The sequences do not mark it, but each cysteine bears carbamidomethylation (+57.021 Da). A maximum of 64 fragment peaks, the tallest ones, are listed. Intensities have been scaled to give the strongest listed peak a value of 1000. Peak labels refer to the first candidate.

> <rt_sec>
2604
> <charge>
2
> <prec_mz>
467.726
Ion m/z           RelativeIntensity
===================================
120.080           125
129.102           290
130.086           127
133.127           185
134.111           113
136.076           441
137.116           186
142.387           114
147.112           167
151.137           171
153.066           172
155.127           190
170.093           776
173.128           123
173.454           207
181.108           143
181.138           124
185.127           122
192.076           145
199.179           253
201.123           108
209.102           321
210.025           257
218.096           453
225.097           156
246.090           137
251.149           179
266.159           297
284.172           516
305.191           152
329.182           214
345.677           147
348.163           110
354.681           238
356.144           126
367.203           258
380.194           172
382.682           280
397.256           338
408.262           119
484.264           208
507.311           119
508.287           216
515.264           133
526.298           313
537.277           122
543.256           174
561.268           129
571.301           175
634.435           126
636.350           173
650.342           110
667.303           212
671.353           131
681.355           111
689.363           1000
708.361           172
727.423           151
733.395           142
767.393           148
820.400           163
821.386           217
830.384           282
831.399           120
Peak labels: {"147.112": "y(1)", "284.172": "y(2)", "397.256": "y(3)", "526.298": "y(4)", "689.363": "y(5)", "820.400": "y(6)", "246.090": "b(2)", "129.102": "y(1)-H2O", "130.086": "y(1)-NH3", "266.159": "y(2)-H2O", "508.287": "y(4)-H2O", "671.353": "y(5)-H2O", "218.096": "a(2)", "380.194": "internal ELH", "543.256": "internal YELH", "136.076": "immonium Y"}
Top hit: NMYELHK - 99%
Modified residues: none
Organism: Homo sapiens
Order not fixed by the main ion series: none

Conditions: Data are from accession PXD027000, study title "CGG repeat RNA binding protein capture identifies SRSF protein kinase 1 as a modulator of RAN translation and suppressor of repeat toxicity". Source organism: Homo sapiens. Triplex SILAC HEK293T, PP7-tagged RNA baits captured with PCP-3xFLAG on M2 FLAG beads; on-bead DTT reduction and trypsin digestion; 50 cm PepMap C18 nano-LC, 180 min gradient; Orbitrap Fusion. Recorded for this sample: strain: HEK293T; material: cells; extract: FLAG pull-down of PP7-tagged RNA. Proteolytic enzyme: trypsin. Instrument: Orbitrap Fusion (fragmentation by HCD).